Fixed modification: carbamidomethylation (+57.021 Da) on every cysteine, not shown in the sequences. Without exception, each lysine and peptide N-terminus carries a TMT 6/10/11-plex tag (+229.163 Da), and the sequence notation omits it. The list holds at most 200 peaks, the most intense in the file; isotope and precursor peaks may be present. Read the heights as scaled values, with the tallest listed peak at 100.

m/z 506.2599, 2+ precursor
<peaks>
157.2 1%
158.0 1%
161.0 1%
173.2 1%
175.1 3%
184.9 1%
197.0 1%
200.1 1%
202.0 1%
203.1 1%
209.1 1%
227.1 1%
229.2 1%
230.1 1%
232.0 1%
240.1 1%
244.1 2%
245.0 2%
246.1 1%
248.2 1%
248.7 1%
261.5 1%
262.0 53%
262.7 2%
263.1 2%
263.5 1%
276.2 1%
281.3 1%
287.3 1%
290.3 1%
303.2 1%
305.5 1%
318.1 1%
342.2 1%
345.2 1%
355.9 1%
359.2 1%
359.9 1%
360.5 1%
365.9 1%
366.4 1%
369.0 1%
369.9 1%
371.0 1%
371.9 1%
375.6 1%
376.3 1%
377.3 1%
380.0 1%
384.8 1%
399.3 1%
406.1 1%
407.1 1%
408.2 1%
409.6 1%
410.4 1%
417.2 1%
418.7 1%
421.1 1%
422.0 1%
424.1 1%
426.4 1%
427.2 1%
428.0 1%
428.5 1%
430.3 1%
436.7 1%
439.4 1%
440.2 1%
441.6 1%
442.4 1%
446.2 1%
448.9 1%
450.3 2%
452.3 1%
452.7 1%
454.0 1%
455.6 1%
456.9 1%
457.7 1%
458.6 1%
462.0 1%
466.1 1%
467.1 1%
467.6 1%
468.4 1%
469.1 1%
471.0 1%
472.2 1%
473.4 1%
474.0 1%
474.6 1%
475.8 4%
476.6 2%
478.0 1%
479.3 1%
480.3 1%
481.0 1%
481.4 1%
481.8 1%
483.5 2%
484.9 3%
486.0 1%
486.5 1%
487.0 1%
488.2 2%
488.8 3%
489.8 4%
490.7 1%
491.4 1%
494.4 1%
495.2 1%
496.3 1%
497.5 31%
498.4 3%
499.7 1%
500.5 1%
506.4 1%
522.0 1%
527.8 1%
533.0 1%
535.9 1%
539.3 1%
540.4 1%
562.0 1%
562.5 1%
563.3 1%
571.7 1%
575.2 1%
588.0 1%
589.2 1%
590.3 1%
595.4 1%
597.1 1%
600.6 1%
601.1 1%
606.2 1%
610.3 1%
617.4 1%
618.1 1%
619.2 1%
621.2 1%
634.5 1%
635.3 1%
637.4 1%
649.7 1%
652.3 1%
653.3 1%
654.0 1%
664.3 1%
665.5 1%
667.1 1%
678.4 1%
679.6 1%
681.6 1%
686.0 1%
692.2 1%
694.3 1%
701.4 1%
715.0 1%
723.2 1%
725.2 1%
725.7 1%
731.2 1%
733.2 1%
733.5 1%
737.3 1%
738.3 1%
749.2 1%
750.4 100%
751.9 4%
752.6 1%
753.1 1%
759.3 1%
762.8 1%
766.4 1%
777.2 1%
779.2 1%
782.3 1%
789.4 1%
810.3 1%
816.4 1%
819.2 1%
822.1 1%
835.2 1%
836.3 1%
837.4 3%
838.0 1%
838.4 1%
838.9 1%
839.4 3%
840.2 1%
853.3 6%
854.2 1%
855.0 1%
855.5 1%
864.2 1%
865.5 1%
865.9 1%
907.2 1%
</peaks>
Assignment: GYGQDSR
Assignment confidence: 0.95
Modifications: only the fixed ones | Formula: C39[13C]4H67N12[15N]O15 | Precursor mass error: +6.7 ppm | Explained intensity: 62% | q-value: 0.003 | Cleavage: one end was not made by the enzyme
Annotation: 175.1 = y1; 262.0 = y2; 750.4 = b5; 837.4 = b6; 497.5 = p-H2O^2

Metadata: The sample comes from Escherichia coli. The sample: strain: DH5-alpha; material: cell lysate digest; medium: LB broth. Enzyme: trypsin. Which instrument and fragmentation? Orbitrap Fusion and CID. The fragment scans are low resolution (about ±0.5 m/z).